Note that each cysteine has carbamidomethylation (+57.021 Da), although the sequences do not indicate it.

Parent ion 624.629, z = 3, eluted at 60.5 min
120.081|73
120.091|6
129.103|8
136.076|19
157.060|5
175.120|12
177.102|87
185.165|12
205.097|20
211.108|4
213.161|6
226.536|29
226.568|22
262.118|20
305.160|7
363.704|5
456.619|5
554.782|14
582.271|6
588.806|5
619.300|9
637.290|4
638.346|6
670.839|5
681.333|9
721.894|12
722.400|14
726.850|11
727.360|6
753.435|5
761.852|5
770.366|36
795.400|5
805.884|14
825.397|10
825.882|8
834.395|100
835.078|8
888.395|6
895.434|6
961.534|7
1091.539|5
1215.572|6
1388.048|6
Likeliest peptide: GFGASNTEGRDVVEMFR
Estimated probability: 99%
Modifications: none; Formula: C79H122N24O27S; Intensity explained: 68%; Bonds covered: 10 of 16; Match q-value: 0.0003; From protein: Phosphotransferase (FOMPIDRAFT_1023050, S8EAM8)
Marked peaks:
834.395 → y15²⁺
177.102 → a2
120.081 → F immonium
770.366 → y13²⁺
262.118 → b3
205.097 → b2
805.884 → y14²⁺
554.782 → y9²⁺
175.120 → y1
726.850 → y12²⁺
825.397 → y15-H2O²⁺
681.333 → y5
619.300 → y10²⁺
825.882 → y15-NH3²⁺
305.160 → y2-NH3
582.271 → y4
895.434 → y7
1091.539 → y9-NH3
761.852 → y13-NH3²⁺
637.290 → b13-NH3²⁺

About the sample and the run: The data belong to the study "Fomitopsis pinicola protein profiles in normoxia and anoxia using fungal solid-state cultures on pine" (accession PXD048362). The sample was taken from Fomitopsis pinicola. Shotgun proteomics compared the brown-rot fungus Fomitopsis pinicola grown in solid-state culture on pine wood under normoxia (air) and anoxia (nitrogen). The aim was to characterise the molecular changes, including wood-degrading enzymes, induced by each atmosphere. Proteins were digested with trypsin. For these measurements the instrument was Orbitrap Exploris 480.